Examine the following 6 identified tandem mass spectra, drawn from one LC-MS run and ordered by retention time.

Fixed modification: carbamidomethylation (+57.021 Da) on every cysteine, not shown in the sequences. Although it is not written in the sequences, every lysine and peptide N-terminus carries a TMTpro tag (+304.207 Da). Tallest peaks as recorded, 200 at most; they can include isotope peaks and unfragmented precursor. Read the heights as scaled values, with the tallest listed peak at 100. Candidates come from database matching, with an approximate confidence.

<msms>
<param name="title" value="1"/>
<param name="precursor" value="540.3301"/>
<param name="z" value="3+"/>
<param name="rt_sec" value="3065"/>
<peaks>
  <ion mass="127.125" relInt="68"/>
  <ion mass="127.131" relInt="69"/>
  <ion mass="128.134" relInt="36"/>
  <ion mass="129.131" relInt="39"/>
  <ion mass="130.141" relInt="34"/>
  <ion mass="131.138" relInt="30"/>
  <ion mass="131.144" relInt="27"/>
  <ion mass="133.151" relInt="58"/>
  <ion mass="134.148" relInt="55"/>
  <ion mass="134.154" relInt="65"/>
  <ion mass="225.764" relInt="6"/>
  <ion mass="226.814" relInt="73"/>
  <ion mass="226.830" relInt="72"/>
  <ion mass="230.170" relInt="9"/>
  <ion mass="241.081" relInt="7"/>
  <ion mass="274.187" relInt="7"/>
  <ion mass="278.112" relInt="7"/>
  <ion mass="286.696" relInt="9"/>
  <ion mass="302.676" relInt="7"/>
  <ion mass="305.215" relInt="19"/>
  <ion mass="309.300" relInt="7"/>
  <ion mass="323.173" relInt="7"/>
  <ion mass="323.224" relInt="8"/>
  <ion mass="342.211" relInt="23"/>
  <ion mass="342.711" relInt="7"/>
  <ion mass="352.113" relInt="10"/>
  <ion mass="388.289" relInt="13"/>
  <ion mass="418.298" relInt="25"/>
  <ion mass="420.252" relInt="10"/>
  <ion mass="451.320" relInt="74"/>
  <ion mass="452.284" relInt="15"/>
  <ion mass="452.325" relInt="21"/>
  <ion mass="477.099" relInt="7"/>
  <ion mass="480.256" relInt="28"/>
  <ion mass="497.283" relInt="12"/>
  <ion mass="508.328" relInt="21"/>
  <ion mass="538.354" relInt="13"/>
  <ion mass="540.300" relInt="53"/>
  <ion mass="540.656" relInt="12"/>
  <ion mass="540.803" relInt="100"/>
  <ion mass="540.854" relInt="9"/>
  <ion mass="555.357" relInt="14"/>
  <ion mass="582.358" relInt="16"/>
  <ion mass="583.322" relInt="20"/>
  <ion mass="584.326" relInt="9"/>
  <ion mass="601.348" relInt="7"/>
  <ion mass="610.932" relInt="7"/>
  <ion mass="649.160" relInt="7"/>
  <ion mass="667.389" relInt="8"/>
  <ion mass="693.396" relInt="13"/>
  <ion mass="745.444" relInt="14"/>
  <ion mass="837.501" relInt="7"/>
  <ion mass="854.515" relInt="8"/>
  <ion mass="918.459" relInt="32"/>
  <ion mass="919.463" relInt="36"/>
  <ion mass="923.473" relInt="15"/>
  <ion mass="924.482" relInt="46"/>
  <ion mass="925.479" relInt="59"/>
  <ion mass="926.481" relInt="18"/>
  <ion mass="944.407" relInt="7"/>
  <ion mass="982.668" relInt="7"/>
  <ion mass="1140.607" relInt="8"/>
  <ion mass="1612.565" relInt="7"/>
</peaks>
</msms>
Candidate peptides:
#1 LHQVGLESK (prob. 99%)
Formula: C60[13C]14H125N15[15N]4O20; Calculated mass: 1617.9699 Da; Precursor error: -0.9 ppm
Explained peaks: 127.125: reporter, 127.131: reporter, 128.134: reporter, 129.131: reporter, 130.141: reporter, 131.138: reporter, 131.144: reporter, 133.151: reporter, 134.148: reporter, 134.154: reporter, 305.215: whole tag, 342.211: b3++, 342.711: b3++ 13C, 418.298: b1, 420.252: b5++, 451.320: y1, 452.325: y1 13C, 538.354: y2, 555.357: b2, 601.348: y8++, 667.389: y3, 837.501: y5

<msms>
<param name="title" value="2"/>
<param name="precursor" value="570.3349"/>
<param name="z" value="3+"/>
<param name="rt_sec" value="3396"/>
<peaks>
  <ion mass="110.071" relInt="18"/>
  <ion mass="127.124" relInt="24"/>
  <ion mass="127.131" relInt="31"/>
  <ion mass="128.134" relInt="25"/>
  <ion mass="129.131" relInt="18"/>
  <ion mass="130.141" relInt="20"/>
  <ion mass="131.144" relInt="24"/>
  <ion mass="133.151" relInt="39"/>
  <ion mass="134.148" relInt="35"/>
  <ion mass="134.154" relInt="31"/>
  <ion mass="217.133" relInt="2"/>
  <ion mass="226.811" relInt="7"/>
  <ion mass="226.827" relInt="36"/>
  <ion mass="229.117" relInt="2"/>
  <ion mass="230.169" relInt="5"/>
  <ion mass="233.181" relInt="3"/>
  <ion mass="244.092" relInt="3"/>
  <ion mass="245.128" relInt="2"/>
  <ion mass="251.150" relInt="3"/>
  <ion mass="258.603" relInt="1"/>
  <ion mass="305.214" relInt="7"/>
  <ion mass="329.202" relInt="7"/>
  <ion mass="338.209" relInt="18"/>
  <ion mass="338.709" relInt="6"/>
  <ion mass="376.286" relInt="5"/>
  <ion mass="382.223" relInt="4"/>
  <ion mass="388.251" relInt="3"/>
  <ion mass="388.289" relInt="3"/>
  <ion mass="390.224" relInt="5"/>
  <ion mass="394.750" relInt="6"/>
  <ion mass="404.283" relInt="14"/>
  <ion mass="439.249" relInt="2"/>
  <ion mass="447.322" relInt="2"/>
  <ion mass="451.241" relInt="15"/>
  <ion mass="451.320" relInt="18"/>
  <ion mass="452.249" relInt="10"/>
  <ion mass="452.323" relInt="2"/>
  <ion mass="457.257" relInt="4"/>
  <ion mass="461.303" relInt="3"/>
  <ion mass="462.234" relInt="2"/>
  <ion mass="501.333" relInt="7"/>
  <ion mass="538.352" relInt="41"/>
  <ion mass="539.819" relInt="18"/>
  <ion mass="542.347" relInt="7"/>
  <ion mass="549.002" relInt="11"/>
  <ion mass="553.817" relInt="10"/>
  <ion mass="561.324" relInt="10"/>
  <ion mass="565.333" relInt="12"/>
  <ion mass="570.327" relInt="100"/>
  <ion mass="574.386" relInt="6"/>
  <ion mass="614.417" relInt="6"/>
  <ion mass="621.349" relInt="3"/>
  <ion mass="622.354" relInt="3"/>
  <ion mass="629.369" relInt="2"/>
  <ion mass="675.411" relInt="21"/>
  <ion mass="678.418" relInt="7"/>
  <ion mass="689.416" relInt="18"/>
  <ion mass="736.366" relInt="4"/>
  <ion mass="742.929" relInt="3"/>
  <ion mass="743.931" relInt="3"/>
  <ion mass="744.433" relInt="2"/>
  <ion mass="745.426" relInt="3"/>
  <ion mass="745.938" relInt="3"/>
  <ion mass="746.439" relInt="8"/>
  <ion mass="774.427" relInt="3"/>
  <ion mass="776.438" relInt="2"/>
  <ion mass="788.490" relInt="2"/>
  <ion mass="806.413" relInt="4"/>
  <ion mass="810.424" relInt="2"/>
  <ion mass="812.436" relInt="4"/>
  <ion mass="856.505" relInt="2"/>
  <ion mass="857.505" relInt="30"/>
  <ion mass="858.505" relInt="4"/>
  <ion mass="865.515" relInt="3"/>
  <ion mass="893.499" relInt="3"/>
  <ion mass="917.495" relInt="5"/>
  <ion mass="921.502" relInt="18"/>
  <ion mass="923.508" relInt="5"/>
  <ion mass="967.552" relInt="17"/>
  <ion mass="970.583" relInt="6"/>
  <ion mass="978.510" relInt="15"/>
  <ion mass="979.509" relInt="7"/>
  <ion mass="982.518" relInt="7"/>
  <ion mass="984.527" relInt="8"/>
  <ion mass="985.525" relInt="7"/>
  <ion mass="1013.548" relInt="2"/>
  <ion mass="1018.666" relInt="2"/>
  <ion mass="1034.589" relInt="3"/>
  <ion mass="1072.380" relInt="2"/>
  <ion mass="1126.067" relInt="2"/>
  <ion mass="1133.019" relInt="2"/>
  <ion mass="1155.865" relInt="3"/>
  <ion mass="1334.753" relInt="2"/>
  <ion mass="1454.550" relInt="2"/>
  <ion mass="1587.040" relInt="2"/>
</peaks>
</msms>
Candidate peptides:
#1 M[Oxidation]LIQDIHSK (prob. 99%)
Formula: C63[13C]14H131N15[15N]4O21S; Calculated mass: 1707.9839 Da; Precursor error: -0.6 ppm
Explained peaks: 110.071: H immonium, 127.124: reporter, 127.131: reporter, 128.134: reporter, 129.131: reporter, 130.141: reporter, 131.144: reporter, 133.151: reporter, 134.148: reporter, 134.154: reporter, 305.214: whole tag, 329.202: y3-H2O++, 338.209: y3++, 338.709: y3++ 13C, 382.223: y7+++, 394.750: y4++, 451.320: y1, 452.323: y1 13C, 501.333: b2-CH4SO, 538.352: y2, 549.002: parent-CH4SO+++, 565.333: b2, 614.417: b3-CH4SO, 675.411: y3, 678.418: b3, 788.490: y4, 857.505: b5-CH4SO, 858.505: b5-CH4SO 13C, 921.502: b5, 970.583: b6-CH4SO, 1034.589: b6

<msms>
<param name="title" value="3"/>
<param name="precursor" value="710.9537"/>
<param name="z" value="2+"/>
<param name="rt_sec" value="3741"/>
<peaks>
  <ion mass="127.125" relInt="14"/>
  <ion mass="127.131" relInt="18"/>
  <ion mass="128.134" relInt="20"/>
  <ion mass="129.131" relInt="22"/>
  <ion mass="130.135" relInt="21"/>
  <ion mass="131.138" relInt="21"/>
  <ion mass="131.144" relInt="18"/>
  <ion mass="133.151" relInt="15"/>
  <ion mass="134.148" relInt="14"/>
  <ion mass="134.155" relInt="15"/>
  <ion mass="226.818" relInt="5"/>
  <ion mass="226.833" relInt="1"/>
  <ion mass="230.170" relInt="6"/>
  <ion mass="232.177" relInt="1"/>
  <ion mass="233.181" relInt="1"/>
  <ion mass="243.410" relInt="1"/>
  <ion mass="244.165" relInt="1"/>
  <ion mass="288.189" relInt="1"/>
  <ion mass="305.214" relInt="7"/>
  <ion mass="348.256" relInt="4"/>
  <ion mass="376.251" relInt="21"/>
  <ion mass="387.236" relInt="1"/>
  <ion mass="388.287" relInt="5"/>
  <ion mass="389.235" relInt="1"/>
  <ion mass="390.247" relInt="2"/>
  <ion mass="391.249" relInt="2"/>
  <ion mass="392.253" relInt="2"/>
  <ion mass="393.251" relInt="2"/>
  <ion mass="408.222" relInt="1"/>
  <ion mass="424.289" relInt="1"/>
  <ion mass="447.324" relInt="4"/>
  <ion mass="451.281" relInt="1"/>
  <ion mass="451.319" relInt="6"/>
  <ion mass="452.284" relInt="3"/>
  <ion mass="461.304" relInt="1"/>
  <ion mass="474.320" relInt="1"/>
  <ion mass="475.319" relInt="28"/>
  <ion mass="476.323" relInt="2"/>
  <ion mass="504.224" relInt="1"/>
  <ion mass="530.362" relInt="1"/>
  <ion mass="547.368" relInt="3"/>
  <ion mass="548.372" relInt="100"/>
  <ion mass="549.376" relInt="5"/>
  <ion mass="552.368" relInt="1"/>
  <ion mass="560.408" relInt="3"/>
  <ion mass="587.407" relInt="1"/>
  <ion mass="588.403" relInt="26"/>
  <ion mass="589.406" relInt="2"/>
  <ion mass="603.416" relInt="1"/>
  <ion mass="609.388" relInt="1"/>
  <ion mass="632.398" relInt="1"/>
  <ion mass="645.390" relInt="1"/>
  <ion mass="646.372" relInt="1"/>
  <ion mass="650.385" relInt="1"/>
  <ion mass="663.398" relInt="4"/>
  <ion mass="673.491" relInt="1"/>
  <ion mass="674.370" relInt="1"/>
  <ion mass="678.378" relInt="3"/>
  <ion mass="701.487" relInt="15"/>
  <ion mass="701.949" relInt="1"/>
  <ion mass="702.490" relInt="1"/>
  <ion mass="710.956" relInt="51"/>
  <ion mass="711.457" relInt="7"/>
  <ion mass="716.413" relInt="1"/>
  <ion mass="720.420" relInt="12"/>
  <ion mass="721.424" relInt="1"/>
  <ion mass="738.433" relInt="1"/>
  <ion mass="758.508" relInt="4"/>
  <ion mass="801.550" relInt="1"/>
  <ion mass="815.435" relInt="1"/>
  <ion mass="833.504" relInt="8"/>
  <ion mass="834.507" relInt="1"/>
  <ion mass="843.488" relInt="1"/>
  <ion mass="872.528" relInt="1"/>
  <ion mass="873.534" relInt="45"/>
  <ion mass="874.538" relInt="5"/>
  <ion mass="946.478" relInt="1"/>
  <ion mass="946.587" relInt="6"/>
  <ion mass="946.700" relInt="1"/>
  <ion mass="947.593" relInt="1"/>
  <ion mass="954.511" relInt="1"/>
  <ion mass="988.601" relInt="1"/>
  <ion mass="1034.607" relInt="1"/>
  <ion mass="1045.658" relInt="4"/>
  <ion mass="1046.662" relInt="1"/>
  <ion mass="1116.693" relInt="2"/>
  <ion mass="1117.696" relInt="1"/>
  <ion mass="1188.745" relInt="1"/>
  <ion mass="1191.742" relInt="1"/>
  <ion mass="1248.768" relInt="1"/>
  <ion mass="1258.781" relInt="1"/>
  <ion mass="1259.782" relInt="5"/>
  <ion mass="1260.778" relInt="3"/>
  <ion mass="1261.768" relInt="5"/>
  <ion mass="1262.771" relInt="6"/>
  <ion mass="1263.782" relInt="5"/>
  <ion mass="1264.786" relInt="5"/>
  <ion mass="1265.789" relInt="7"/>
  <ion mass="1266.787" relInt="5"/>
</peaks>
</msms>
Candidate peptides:
#1 AVIIGDPK (prob. 99%)
Formula: C53[13C]14H115N11[15N]4O17; Calculated mass: 1419.8946 Da; Precursor error: -1.3 ppm
Explained peaks: 127.125: reporter, 127.131: reporter, 128.134: reporter, 129.131: reporter, 130.135: reporter, 131.138: reporter, 131.144: reporter, 133.151: reporter, 134.148: reporter, 134.155: reporter, 305.214: whole tag, 348.256: a1, 376.251: b1, 447.324: a2, 451.319: y1, 475.319: b2, 476.323: b2 13C, 530.362: y2-H2O, 548.372: y2, 549.376: y2 13C, 560.408: a3, 588.403: b3, 589.406: b3 13C, 645.390: y3-H2O, 646.372: y3-NH3, 663.398: y3, 673.491: a4, 701.487: b4, 701.949: parent-H2O++, 702.490: b4 13C, 710.956: parent++, 711.457: parent++ 13C, 720.420: y4, 721.424: y4 13C, 758.508: b5, 833.504: y5, 834.507: y5 13C, 873.534: b6, 874.538: b6 13C, 946.587: y6, 947.593: y6 13C, 1045.658: y7, 1046.662: y7 13C

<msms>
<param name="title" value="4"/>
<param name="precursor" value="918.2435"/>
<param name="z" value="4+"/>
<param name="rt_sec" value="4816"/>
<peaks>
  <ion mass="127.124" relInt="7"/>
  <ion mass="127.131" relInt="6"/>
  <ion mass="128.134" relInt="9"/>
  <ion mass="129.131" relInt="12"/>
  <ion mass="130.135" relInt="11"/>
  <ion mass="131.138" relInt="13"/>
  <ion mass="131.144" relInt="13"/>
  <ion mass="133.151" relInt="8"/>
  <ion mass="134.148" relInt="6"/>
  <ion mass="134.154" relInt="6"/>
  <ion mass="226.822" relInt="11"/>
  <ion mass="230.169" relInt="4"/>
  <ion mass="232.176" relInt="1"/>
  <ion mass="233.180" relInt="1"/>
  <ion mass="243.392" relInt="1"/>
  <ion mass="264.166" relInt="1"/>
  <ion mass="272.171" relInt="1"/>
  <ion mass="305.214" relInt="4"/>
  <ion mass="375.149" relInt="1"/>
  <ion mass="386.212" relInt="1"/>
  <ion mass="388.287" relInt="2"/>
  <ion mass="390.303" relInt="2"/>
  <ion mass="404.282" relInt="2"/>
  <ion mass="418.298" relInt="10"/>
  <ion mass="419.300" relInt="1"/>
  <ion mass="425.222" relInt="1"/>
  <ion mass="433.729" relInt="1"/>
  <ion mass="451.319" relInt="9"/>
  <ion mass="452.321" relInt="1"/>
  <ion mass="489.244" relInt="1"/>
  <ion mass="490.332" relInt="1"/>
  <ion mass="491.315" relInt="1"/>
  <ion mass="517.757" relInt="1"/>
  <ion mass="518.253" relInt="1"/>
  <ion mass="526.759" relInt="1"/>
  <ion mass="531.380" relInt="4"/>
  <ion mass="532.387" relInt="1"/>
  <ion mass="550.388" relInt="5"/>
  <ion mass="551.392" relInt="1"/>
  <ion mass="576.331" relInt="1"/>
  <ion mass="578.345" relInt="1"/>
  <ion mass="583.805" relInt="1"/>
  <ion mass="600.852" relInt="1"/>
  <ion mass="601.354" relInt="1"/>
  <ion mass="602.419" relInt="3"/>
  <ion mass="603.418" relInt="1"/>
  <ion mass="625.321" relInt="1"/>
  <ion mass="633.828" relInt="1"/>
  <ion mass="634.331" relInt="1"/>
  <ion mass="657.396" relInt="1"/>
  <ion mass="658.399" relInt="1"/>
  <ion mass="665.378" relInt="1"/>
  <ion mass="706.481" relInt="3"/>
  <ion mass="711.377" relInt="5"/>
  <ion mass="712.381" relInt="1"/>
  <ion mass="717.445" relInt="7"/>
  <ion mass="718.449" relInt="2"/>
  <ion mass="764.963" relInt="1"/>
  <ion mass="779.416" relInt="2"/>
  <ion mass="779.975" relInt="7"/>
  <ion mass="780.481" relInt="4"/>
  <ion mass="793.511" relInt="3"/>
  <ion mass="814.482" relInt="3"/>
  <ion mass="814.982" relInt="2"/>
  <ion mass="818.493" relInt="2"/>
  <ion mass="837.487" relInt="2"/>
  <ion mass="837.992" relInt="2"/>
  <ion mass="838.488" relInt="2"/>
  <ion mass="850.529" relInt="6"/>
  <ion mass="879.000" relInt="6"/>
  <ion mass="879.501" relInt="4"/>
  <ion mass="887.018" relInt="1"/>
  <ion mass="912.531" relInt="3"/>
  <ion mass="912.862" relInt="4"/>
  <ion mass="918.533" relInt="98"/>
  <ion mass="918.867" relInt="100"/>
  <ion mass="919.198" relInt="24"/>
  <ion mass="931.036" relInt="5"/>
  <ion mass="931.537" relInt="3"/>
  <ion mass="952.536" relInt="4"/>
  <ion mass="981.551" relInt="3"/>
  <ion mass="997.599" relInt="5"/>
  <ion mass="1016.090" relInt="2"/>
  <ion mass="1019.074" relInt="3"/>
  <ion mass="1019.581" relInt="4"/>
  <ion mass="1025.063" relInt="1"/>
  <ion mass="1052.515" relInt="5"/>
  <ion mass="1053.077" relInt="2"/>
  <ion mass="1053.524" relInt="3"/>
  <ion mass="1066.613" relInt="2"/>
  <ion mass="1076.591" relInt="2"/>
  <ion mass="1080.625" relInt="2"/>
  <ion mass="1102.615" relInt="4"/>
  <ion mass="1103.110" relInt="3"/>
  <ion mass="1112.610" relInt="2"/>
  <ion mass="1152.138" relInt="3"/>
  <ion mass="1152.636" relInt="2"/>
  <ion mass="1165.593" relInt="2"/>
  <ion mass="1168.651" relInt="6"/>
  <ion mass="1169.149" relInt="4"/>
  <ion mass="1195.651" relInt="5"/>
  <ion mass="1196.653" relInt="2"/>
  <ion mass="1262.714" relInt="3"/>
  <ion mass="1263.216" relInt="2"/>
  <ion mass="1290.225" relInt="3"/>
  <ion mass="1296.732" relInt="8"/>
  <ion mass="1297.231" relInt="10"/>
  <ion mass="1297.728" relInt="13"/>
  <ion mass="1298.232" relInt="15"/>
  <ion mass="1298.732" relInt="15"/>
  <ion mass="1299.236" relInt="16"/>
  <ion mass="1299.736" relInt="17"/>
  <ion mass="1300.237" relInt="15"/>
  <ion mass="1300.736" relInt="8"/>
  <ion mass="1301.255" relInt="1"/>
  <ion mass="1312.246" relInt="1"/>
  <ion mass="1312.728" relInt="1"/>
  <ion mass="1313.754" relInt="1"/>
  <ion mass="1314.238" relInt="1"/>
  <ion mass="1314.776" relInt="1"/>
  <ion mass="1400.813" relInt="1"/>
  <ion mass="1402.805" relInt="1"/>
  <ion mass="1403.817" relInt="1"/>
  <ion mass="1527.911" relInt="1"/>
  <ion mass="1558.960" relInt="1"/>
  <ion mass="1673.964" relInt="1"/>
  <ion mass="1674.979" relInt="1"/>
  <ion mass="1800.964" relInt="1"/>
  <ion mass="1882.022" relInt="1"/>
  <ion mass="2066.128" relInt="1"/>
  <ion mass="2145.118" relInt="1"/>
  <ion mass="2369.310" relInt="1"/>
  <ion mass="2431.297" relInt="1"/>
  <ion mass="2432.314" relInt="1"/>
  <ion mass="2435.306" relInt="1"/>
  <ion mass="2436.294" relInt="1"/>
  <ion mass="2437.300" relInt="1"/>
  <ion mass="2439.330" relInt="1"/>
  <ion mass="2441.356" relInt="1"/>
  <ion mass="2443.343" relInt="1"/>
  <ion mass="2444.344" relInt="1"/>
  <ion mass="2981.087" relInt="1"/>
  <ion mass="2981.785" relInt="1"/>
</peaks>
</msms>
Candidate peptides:
#1 VSSSNSEGITSDATAVGQFTLLGKPVENPR (prob. 90%)
Formula: C146[13C]14H263N39[15N]4O54; Calculated mass: 3668.9507 Da; Precursor error: -1.6 ppm
Explained peaks: 127.124: reporter, 127.131: reporter, 128.134: reporter, 129.131: reporter, 130.135: reporter, 131.138: reporter, 131.144: reporter, 133.151: reporter, 134.148: reporter, 134.154: reporter, 272.171: y2, 305.214: whole tag, 386.212: y3, 404.282: b1, 491.315: b2, 578.345: b3, 600.852: y8++, 601.354: y8++ 13C, 657.396: y9++, 665.378: b4, 711.377: y6, 712.381: y6 13C, 779.416: b5, 1052.515: b8, 1053.524: b8 13C, 1165.593: b9, 1527.911: y11

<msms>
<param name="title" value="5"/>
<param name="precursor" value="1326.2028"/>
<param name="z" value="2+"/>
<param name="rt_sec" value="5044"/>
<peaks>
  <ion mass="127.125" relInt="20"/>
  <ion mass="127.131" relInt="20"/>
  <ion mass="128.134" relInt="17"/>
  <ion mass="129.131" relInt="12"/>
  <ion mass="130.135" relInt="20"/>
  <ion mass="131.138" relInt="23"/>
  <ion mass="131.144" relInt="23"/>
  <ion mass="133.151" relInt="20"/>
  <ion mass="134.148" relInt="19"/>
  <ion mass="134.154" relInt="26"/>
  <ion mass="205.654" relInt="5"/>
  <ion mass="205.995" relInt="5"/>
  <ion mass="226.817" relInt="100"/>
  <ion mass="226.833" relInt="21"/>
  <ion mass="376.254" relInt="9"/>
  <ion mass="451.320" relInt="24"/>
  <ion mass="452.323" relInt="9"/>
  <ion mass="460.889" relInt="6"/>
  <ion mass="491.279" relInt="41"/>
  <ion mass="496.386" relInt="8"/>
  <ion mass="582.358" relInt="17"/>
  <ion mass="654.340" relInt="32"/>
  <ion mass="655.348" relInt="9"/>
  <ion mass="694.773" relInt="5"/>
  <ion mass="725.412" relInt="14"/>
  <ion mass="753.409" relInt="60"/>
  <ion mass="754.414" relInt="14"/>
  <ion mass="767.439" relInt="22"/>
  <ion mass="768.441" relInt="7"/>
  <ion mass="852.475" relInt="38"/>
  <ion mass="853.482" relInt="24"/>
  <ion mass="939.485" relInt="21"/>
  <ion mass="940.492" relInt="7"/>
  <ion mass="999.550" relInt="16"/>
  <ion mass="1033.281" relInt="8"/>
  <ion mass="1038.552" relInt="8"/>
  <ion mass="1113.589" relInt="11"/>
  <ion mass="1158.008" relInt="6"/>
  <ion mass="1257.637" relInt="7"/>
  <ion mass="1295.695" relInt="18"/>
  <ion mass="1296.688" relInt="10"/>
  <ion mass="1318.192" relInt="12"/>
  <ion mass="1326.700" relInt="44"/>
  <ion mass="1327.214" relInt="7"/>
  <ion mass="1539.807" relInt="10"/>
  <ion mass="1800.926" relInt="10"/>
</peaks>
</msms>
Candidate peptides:
#1 ADYVVFNGSVGSLVGDNAMK (prob. 99%)
Formula: C105[13C]14H189N25[15N]4O36S; Calculated mass: 2650.3922 Da; Precursor error: -0.4 ppm
Explained peaks: 127.125: reporter, 127.131: reporter, 128.134: reporter, 129.131: reporter, 130.135: reporter, 131.138: reporter, 131.144: reporter, 133.151: reporter, 134.148: reporter, 134.154: reporter, 376.254: b1, 451.320: y1, 452.323: y1 13C, 491.279: b2, 582.358: y2, 654.340: b3, 655.348: b3 13C, 725.412: a4, 753.409: b4, 754.414: b4 13C, 767.439: y4, 768.441: y4 13C, 852.475: b5, 853.482: b5 13C, 939.485: y6, 940.492: y6 13C, 999.550: b6, 1038.552: y7, 1113.589: b7, 1257.637: b9, 1295.695: y10, 1296.688: y10 13C

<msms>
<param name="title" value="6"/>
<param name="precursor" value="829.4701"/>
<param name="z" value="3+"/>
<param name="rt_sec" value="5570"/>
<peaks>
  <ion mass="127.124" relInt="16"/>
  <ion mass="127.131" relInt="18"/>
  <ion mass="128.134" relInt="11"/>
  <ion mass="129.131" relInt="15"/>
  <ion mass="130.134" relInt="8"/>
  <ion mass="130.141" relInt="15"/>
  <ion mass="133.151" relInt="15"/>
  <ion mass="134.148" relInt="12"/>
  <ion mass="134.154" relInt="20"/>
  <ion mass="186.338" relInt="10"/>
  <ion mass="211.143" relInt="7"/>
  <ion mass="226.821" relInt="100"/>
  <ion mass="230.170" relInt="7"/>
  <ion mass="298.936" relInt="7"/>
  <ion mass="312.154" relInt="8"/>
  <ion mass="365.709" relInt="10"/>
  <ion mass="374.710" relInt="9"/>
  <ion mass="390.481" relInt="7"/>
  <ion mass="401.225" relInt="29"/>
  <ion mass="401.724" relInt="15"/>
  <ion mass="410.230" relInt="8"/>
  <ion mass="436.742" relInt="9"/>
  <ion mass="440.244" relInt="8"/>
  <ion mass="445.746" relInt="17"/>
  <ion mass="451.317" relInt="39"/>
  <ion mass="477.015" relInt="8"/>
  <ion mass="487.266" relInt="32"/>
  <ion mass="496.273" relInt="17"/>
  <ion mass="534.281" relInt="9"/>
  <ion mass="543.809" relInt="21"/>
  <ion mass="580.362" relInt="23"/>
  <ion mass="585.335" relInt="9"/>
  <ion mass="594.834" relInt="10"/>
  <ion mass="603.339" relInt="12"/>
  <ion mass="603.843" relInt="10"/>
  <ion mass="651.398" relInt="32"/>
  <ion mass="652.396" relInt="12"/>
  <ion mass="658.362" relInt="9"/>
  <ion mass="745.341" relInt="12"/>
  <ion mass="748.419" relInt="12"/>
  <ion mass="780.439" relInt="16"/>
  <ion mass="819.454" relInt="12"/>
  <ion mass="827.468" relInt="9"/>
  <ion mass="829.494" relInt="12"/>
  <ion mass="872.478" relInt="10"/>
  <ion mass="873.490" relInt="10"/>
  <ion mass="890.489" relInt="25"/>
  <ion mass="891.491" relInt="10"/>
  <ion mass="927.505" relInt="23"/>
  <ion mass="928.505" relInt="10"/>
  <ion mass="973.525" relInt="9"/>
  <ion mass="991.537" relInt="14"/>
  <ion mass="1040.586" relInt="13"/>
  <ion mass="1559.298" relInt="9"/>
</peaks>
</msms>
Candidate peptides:
#1 NDITAATLTQIIFEAEK (prob. 99%)
Formula: C99[13C]14H186N22[15N]4O35; Calculated mass: 2485.3925 Da; Precursor error: -1.6 ppm
Explained peaks: 127.124: reporter, 127.131: reporter, 128.134: reporter, 129.131: reporter, 130.134: reporter, 130.141: reporter, 133.151: reporter, 134.148: reporter, 134.154: reporter, 451.317: y1, 534.281: b2, 580.362: y2, 651.398: y3, 652.396: y3 13C, 748.419: b4, 780.439: y4, 819.454: b5, 872.478: b6-H2O, 890.489: b6, 891.491: b6 13C, 927.505: y5, 928.505: y5 13C, 973.525: b7-H2O, 991.537: b7, 1040.586: y6

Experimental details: Taxonomy: Bdellovibrio bacteriovorus HD100. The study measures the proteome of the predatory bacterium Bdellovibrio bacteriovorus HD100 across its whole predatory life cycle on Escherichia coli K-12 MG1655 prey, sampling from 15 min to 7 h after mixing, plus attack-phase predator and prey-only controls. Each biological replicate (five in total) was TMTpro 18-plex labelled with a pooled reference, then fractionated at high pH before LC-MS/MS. Proteolysis: trypsin. The peptides were measured on Orbitrap Fusion Lumos.